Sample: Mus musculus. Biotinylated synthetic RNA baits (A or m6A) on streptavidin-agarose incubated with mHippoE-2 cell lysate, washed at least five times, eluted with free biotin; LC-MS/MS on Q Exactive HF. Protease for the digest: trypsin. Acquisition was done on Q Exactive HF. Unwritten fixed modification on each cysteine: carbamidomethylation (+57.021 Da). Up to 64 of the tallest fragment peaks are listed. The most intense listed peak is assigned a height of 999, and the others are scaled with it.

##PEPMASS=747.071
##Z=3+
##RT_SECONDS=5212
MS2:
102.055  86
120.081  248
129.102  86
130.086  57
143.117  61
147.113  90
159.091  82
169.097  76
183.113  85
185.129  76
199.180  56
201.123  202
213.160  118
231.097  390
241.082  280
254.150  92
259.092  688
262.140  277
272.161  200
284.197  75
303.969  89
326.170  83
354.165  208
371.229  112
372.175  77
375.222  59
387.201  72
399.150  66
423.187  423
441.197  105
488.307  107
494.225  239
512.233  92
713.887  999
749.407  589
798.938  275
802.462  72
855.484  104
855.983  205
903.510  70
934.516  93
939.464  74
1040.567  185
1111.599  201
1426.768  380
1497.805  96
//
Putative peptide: EELSALVAPAFAHTSQVLIDK
Estimated probability: 99%
Not ruled out: none
Molecular formula: C101H163N25O32 | Calculated monoisotopic mass: 2238.1896 Da | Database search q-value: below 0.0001 | Protein match: Multifunctional protein CAD (Cad, B2RQC6) | Protein positions: 572-592 | Taxon: Mus musculus
Ion assignments: a1 = 102.055 | Imm-F = 120.081 | y1-H2O = 129.102 | y1-NH3 = 130.086 | y1 = 147.113 | internal AP = 169.097 | internal LS-H2O = 183.113 | internal AL = 185.129 | internal LS = 201.123 | internal LV = 213.160 | a2 = 231.097 | b2-H2O = 241.082 | internal LSA-H2O = 254.150 | b2 = 259.092 | y2 = 262.140 | internal LSA = 272.161 | internal ALV = 284.197 | b3-H2O = 354.165 | internal SALV = 371.229 | b3 = 372.175 | y3 = 375.222 | internal APAF = 387.201 | b4-H2O = 441.197 | y4 = 488.307 | b5-H2O = 512.233 | y13^2 = 713.887 | y14^2 = 749.407 | y15^2 = 798.938 | y7 = 802.462 | y16^2 = 855.484 | y16^2 M+1 = 855.983 | y8 = 903.510 | y18^2 = 934.516 | y9 = 1040.567 | y10 = 1111.599 | y13 = 1426.768 | y14 = 1497.805